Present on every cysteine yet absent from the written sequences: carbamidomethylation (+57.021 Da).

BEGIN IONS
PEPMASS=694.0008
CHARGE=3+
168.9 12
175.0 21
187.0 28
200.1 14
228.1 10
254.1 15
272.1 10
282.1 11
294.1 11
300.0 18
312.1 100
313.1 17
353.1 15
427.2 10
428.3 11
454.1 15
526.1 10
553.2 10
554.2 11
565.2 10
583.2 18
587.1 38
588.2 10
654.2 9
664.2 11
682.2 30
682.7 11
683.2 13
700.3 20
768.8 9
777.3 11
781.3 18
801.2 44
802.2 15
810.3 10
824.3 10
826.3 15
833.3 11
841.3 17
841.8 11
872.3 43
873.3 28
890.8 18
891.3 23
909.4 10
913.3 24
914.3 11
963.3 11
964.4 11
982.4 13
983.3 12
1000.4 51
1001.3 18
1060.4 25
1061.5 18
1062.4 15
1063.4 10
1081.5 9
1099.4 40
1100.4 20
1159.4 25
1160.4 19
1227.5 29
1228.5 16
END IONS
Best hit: EGIVESTHQVQATICDHR, 99%
Modified residues: only the fixed ones
Precursor error: +0.1 ppm
Explained intensity: 56%
Bond coverage: 14 of 17
From protein: Asparaginase (Tery_4641, Q10VW2)
Location: 19-36
Precursor neutral mass: 2078.981 Da
Ions assigned:
ion	m/z
y2	312.1
y8	1000.4
y6	801.2
y7	872.3
y9	1099.4
y4	587.1
y10	1227.5
y7 M+1	873.3
b2	187.0
y15++	891.3
y1	175.0
y9 M+1	1100.4
y5	700.3
y8 M+1	1001.3
b3	300.0
y14++	841.3
y10 M+1	1228.5
y6 M+1	802.2
y8-H2O	982.4
y11++	682.7
y2-H2O or y4++	294.1
b3-H2O	282.1
y13++	777.3
a3	272.1
y3 or b8++	427.2
y4 M+1	588.2
y9-H2O	1081.5

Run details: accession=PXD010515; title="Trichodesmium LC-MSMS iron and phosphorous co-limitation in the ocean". The sample material stems from Trichodesmium erythraeum IMS101. Peptides were generated by digestion with trypsin. Data acquired on Orbitrap Fusion. MS2 resolution: low (0.5 m/z tolerance).